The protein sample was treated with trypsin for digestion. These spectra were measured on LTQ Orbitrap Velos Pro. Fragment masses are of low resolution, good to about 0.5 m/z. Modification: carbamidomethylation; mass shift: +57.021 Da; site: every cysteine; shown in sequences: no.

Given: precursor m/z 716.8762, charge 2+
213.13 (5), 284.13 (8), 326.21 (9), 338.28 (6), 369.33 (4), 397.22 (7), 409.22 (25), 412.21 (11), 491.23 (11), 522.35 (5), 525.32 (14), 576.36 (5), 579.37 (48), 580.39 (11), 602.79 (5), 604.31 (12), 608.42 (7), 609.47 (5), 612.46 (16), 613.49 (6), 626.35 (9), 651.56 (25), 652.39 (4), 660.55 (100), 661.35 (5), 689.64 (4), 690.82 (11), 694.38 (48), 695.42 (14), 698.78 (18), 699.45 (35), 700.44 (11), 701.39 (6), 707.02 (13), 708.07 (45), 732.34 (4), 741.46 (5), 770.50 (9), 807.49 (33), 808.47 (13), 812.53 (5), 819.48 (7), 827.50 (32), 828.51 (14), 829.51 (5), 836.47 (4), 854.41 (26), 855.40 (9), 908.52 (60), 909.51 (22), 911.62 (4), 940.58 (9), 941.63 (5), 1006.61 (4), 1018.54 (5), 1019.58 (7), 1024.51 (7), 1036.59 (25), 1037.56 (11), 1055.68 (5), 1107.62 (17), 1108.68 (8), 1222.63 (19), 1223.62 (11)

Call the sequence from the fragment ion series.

The precursor at m/z 716.8762 with charge 2+ has a neutral mass of 1431.738 Da.

y series read C-terminus first; origin at water plus a proton (19.018):
y2 338.28: +319.26 = a gap consistent with R + Y
y3 409.22: +70.94 = A
y4 522.35: +113.13 = L/I
y5 579.37: +57.02 = G
y6 694.38: +115.01 = D
y7 807.49: +113.11 = L/I
y8 908.52: +101.03 = T
y9 1036.59: +128.07 = K/Q
y10 1107.62: +71.03 = A
y11 1222.63: +115.01 = D
Last y ion to MH+: 210.12 = a gap consistent with L/I + P

We read the b series from the N-terminus, starting from a proton (1.007):
b ion 326.21: +325.20 = an unresolved gap
b ion 397.22: +71.01 = A
b ion 525.32: +128.10 = K/Q
b ion 626.35: +101.03 = T
b ion 854.41: +228.06 = a gap consistent with D + L/I, or E + V, or M + P, or N + N
b ion 911.62: +57.21 = G
b ion 1024.51: +112.89 = L/I
Last b ion to MH+ minus water: 390.22 = an unresolved gap

So far the sequence reads [gap 210.12]DA(K/Q)TLDGLA[gap 319.26], with masses in place of the unread parts. I and L are not distinguished.

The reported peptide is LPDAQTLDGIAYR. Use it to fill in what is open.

The gap of 210.12 is LP, calculated 210.137.
The gap of 319.26 is YR, calculated 319.164.
Total: 1431.736 Da calculated, 1431.738 Da from the precursor.

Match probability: 0.99
Peak labels: y12++ = 660.55, y8 = 908.52, y6 = 694.38, y5 = 579.37, parent-H2O++ = 708.07, y7 = 807.49, b8 = 854.41, y12-H2O++ = 651.56, y3 = 409.22, y9 = 1036.59, y8 isotope = 909.51, y11 = 1222.63, y10 = 1107.62, b5 = 525.32, y6 isotope = 695.42, y7 isotope = 808.47, y9 isotope = 1037.56, y5 isotope = 580.39, y11 isotope = 1223.62, b6 = 626.35, b8 isotope = 855.40, b3 = 326.21, y10 isotope = 1108.68, y9-NH3 = 1019.58, b6-H2O = 608.42, b10 = 1024.51, b4 = 397.22, y2 = 338.28, y11-H2O++ = 602.79, y9-H2O = 1018.54, y4 = 522.35, b8-H2O = 836.47, a4 = 369.33, b9 = 911.62, b10-H2O = 1006.61